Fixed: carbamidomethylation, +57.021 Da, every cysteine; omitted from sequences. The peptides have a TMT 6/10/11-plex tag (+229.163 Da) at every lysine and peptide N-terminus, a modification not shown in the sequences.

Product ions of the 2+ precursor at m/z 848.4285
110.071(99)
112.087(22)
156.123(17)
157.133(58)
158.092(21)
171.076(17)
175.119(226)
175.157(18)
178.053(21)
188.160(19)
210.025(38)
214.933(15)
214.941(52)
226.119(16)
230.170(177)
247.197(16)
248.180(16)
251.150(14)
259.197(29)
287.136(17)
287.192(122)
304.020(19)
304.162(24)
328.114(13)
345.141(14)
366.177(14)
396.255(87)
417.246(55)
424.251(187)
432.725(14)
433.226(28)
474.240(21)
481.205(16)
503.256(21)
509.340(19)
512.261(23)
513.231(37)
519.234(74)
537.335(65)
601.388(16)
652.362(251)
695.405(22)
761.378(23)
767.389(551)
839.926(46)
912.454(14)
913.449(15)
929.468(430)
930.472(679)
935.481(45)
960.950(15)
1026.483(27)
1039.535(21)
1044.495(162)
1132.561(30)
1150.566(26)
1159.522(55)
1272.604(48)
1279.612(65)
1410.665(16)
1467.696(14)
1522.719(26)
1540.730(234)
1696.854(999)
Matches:
  GHLDDPASQEIER 99%
Mods: only the fixed ones | Monoisotopic mass: 1694.8427 Da | Precursor error: -0.1 ppm | Explained intensity: 53% | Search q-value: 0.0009 | Organism: Homo sapiens | Measured neutral mass: 1694.842 Da | Stretches of unproven order: S8-Q9
Fragment matches:
110.071(99) Imm-H
112.087(22) Imm-R-17
156.123(17) ?
157.133(58) ?
158.092(21) y1-17
171.076(17) ?
175.119(226) y1
175.157(18) ?
178.053(21) ?
188.160(19) ?
210.025(38) ?
214.933(15) ?
214.941(52) ?
226.119(16) ?
230.170(177) intact tag
247.197(16) ?
248.180(16) ?
251.150(14) internal HL
259.197(29) a1
287.136(17) y2-17
287.192(122) b1
304.020(19) ?
304.162(24) y2
328.114(13) internal DDP
345.141(14) internal SQE
366.177(14) internal HLD
396.255(87) a2
417.246(55) y3
424.251(187) b2
432.725(14) b6^2+
433.226(28) ?
474.240(21) ?
481.205(16) internal HLDD
503.256(21) ?
509.340(19) a3
512.261(23) ?
513.231(37) internal PASQE
519.234(74) ?
537.335(65) b3
601.388(16) ?
652.362(251) b4
695.405(22) ?
761.378(23) y6
767.389(551) b5
839.926(46) ?
912.454(14) ?
913.449(15) ?
929.468(430) y8
930.472(679) ?
935.481(45) b7
960.950(15) ?
1026.483(27) y9-18
1039.535(21) ?
1044.495(162) y9
1132.561(30) b9-18
1150.566(26) b9
1159.522(55) y10
1272.604(48) y11
1279.612(65) b10
1410.665(16) ?
1467.696(14) ?
1522.719(26) ?
1540.730(234) ?
1696.854(999) ?

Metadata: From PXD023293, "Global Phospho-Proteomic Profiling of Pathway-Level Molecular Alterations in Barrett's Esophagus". Sample origin: Homo sapiens. Sample details: material: esophageal biopsy; multiplexed: Barrett's esophagus, paired adjacent normal and non-Barrett's control biopsies. Protease used: trypsin. Instrument for these spectra: Q Exactive HF-X. Where isotope peaks gave a fragment's charge, it was converted to its singly charged m/z.